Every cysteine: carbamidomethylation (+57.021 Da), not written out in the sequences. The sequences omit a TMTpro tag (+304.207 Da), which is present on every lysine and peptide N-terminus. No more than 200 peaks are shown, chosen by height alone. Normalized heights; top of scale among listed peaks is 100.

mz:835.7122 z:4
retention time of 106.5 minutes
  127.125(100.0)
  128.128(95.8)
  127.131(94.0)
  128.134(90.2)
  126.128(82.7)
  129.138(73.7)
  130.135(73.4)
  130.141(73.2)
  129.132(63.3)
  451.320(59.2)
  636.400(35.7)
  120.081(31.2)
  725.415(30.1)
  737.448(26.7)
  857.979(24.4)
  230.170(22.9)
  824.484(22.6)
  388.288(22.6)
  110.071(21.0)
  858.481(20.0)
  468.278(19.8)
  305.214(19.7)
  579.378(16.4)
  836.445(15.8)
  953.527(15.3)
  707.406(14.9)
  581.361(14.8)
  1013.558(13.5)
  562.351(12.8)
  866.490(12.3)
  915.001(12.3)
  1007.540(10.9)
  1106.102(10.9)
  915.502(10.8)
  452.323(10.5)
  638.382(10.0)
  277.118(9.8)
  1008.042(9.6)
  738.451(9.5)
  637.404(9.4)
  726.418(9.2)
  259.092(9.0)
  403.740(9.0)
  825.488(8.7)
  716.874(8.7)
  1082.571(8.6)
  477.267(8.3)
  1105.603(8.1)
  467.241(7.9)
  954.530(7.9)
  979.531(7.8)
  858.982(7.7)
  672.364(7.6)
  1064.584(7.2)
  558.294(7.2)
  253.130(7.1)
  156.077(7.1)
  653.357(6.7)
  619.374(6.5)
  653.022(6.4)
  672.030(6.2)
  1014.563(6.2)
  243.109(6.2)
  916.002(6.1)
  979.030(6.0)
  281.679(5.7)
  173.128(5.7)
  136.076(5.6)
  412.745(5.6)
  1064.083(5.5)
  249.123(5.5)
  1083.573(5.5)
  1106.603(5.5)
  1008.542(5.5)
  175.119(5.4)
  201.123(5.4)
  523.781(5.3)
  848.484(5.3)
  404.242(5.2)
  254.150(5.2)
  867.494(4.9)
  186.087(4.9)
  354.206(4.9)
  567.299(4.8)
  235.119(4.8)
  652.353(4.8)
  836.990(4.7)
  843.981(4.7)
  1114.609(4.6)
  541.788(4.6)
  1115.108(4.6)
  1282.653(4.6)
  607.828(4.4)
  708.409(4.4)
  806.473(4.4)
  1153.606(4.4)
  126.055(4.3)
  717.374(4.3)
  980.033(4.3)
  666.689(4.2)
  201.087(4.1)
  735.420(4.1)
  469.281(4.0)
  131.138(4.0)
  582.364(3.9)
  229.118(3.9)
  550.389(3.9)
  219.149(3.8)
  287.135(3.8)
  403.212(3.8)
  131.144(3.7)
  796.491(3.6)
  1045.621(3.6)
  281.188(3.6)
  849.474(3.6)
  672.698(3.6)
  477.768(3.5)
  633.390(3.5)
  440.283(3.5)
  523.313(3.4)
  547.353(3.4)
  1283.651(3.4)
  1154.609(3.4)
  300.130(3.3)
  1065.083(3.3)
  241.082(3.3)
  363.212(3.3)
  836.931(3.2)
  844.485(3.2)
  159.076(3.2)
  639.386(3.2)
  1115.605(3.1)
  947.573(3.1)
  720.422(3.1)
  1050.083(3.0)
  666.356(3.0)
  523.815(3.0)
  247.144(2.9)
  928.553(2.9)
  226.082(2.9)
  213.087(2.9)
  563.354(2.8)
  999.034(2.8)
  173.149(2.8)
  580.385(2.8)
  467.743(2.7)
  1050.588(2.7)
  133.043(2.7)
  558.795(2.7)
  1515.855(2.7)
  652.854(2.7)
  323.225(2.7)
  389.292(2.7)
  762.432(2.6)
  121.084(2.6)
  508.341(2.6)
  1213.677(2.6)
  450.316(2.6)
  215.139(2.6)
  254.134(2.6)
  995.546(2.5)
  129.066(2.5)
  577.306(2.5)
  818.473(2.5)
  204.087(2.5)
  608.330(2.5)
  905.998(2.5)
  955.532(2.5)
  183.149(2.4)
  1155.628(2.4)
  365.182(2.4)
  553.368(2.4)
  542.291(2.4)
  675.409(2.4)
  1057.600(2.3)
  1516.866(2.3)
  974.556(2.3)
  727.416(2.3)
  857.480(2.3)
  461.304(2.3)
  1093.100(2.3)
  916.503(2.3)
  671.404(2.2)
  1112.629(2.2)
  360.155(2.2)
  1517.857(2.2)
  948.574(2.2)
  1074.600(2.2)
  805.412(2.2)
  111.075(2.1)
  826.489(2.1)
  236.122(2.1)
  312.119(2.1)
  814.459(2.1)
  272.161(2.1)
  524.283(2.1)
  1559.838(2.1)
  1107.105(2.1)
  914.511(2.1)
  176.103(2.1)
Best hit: YIGSVEEAEKNQGLTVFETGQK, probability 99%
Calculated mass: 3338.8180 Da
Matched intensity: 80%
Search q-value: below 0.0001
Residues the ladder does not order: none
Peak annotations: 127.125 -> reporter, 128.128 -> reporter, 127.131 -> reporter, 128.134 -> reporter, 126.128 -> reporter, 129.138 -> reporter, 130.135 -> reporter, 130.141 -> reporter, 129.132 -> reporter, 451.320 -> y1, 636.400 -> y3, 120.081 -> Imm-F, 725.415 -> b4, 737.448 -> y4, 857.979 -> b10++, 824.484 -> b5, 858.481 -> b10++ isotope, 468.278 -> b1, 305.214 -> intact tag, 579.378 -> y2, 953.527 -> b6, 707.406 -> b4-H2O, 581.361 -> b2, 1013.558 -> y6, 562.351 -> y2-NH3, 866.490 -> y5, 915.001 -> b11++, 1007.540 -> b13++, 1106.102 -> b15-H2O++ isotope, 915.502 -> b11++ isotope, 452.323 -> y1 isotope, 638.382 -> b3, 277.118 -> internal FE, 1008.042 -> b13++ isotope, 738.451 -> y4 isotope, 637.404 -> y3 isotope, 726.418 -> b4 isotope, 259.092 -> internal EE, 825.488 -> b5 isotope, 1082.571 -> b7, 1105.603 -> b15-H2O++, 954.530 -> b6 isotope, 979.531 -> b12++ isotope, 858.982 -> b10++ 2nd isotope, 1064.584 -> b14++ isotope, 619.374 -> y3-NH3, 1014.563 -> y6 isotope, 243.109 -> internal NQ, 916.002 -> b11++ 2nd isotope, 979.030 -> b12++, 281.679 -> y2-NH3++, 173.128 -> internal TV-CO, 136.076 -> Imm-Y, 1064.083 -> b14++, 249.123 -> internal FE-CO, 1083.573 -> b7 isotope, 1106.603 -> b15-H2O++ 2nd isotope, 1008.542 -> b13++ 2nd isotope, 201.123 -> internal TV, 848.484 -> y5-H2O, 254.150 -> internal GLT-H2O, 867.494 -> y5 isotope, 186.087 -> internal QG, 1114.609 -> b15++, 1115.108 -> b15++ isotope, 1282.653 -> b9, 708.409 -> b4-H2O isotope, 806.473 -> b5-H2O, 1153.606 -> b8, 980.033 -> b12++ 2nd isotope, 201.087 -> internal EA, 469.281 -> b1 isotope, 131.138 -> reporter, 582.364 -> b2 isotope, 229.118 -> internal VE, 219.149 -> internal VF-CO, 287.135 -> internal TGQ, 131.144 -> reporter, 796.491 -> a5, 633.390 -> internal AEK, 440.283 -> a1, 547.353 -> internal KN, 1283.651 -> b9 isotope, 1154.609 -> b8 isotope, 300.130 -> internal NQG, 1065.083 -> b14++ 2nd isotope, 241.082 -> internal EE-H2O, 159.076 -> internal TG, 639.386 -> b3 isotope, 1115.605 -> b15++ 2nd isotope, 720.422 -> y4-NH3, 247.144 -> internal VF, 563.354 -> y2-NH3 isotope, 999.034 -> b13-NH3++, 580.385 -> y2 isotope, 762.432 -> internal EAEK, 121.084 -> Imm-F isotope, 1213.677 -> y8, 215.139 -> internal LT, 995.546 -> y6-H2O, 905.998 -> b11-H2O++, 955.532 -> b6 2nd isotope, 1155.628 -> b16-NH3++, 553.368 -> a2, 675.409 -> internal KNQ, 727.416 -> b4 2nd isotope, 916.503 -> b11++ 3rd isotope, 1112.629 -> y7, 826.489 -> b5 2nd isotope, 272.161 -> internal GLT, 1107.105 -> b15-H2O++ 3rd isotope

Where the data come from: The sample originates from Homo sapiens. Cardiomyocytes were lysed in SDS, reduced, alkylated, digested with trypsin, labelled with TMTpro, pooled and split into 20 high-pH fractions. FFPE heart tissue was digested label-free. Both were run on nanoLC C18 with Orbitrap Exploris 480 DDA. Digestion enzyme: trypsin. Precursors were fragmented using HCD; instrument: Orbitrap Exploris 480.